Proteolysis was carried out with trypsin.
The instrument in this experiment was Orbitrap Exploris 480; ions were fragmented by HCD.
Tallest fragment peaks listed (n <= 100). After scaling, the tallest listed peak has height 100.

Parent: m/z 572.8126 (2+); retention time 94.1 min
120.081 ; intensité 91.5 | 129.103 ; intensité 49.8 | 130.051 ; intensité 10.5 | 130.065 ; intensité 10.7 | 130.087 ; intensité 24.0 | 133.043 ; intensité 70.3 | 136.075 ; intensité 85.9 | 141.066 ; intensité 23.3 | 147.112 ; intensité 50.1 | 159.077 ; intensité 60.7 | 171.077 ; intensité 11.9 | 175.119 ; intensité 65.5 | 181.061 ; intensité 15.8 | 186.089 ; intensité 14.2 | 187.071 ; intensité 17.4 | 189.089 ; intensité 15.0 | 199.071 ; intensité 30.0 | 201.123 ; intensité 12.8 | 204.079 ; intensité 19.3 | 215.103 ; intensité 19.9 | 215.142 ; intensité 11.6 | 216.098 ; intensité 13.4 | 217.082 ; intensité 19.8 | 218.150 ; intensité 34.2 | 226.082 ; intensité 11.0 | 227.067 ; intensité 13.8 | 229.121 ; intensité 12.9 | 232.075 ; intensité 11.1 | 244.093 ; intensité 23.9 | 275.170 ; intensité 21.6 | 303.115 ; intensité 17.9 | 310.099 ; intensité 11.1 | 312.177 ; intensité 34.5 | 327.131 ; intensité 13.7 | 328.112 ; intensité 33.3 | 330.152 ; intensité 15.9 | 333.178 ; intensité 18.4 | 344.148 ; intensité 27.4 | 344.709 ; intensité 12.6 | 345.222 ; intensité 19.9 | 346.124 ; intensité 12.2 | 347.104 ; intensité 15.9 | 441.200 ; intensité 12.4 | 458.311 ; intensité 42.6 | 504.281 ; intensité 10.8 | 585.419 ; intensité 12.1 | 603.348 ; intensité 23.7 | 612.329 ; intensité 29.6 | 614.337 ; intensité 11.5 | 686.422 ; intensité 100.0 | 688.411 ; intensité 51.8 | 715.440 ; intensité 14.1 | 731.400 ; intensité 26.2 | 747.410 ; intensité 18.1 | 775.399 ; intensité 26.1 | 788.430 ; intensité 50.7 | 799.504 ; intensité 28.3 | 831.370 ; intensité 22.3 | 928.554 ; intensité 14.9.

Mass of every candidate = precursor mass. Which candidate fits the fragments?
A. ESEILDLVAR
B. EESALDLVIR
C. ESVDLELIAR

The answer is A. The b and y ion matches total 8 for A, 3 for B and 3 for C.

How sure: 0.99
Annotated peaks: {"y1": 175.119, "a2": 189.089, "b2-H2O": 199.071, "b2": 217.082, "b3-H2O": 328.112, "y3": 345.222, "b3": 346.124, "b4-H2O": 441.200, "y4": 458.311, "y6": 686.422, "y7": 799.504, "y8": 928.554}